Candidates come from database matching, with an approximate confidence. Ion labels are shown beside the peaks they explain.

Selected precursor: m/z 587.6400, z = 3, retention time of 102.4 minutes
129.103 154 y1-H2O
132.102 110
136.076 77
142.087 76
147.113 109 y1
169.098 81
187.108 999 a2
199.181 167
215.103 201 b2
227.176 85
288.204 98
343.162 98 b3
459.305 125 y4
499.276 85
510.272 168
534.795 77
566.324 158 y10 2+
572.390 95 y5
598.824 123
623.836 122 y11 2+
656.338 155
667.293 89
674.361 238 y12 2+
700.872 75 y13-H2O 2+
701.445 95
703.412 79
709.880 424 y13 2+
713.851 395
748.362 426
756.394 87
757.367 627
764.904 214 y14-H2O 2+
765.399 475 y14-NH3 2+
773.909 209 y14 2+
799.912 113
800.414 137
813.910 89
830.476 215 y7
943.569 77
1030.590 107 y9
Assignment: DVQATDTSIEELGRVK, 0.99
Mods: none
Chemical formula: C73H125N21O29
Theoretical neutral mass: 1759.8952 Da
Matched intensity: 53%
Cleavages seen: 10 of 15
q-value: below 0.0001
Neutral mass: 1759.898 Da

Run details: The sample was taken from Mus musculus. The sample: material: primary hepatocytes; genotype: liver-specific Cluh knockout. Cleaved with trypsin. The instrument was Q Exactive, and the fragmentation method was HCD.